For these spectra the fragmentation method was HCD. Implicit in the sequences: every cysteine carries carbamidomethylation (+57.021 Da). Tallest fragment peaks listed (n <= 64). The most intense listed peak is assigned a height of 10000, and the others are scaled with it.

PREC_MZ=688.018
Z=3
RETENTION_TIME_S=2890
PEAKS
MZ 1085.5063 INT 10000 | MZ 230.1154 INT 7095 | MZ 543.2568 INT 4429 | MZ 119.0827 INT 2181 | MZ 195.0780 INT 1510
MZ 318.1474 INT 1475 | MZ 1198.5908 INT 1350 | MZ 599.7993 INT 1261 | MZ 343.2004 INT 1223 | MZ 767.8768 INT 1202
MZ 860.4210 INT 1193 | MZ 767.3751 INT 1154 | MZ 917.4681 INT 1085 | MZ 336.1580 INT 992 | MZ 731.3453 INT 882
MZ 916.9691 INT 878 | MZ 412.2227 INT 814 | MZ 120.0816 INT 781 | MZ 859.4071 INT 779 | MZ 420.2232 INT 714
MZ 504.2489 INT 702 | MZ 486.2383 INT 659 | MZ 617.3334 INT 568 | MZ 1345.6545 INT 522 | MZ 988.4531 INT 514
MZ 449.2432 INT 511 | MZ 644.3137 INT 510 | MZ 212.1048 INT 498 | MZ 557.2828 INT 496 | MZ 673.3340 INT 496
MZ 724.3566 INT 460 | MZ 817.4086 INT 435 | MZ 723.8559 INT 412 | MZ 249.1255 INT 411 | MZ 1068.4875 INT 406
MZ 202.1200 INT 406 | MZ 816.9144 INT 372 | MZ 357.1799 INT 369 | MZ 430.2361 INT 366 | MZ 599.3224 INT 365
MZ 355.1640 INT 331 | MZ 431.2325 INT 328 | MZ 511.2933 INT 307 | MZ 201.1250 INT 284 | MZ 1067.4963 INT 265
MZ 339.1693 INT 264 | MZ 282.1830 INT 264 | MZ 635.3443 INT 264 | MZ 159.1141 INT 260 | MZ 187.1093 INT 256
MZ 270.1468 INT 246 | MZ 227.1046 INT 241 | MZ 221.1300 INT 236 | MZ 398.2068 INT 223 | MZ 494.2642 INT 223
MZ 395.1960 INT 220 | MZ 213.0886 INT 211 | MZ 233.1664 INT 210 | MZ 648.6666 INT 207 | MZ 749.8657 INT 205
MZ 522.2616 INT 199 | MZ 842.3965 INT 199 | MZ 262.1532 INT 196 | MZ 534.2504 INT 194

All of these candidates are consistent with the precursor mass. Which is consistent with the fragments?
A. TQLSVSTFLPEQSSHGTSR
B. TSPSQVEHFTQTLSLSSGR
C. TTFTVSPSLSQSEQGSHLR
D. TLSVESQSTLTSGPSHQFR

The answer is A.

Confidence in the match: 99%
Assigned peaks: 120.08 (immonium F) | 159.11 (internal-SV-CO) | 187.11 (internal-SV) | 201.13 (internal-LS) | 202.12 (a2) | 212.10 (b2-H2O) | 213.09 (b2-NH3) | 221.13 (internal-TF-CO) | 227.10 (internal-PE) | 230.12 (b2) | 249.13 (internal-TF) | 262.15 (y2) | 318.15 (internal-STF-H2O) | 336.16 (internal-STF) | 343.20 (b3) | 355.16 (internal-PEQ) | 412.22 (b4-H2O) | 420.22 (y4) | 430.24 (b4) | 449.24 (internal-STFL) | 511.29 (b5-H2O) | 534.25 (y10-H2O^2) | 543.26 (y10^2) | 557.28 (y5) | 599.80 (y11^2) | 644.31 (y6) | 673.33 (y12^2) | 723.86 (y13^2) | 724.36 (y13^2 M+1) | 731.35 (y7) | 767.38 (y14^2) | 767.88 (y14^2 M+1) | 816.91 (y15^2) | 817.41 (y15^2 M+1) | 859.41 (y8) | 860.42 (y16^2) | 916.97 (y17^2) | 917.47 (y17^2 M+1) | 988.45 (y9) | 1067.50 (y10-H2O) | 1068.49 (y10-NH3) | 1085.51 (y10) | 1198.59 (y11) | 1345.65 (y12)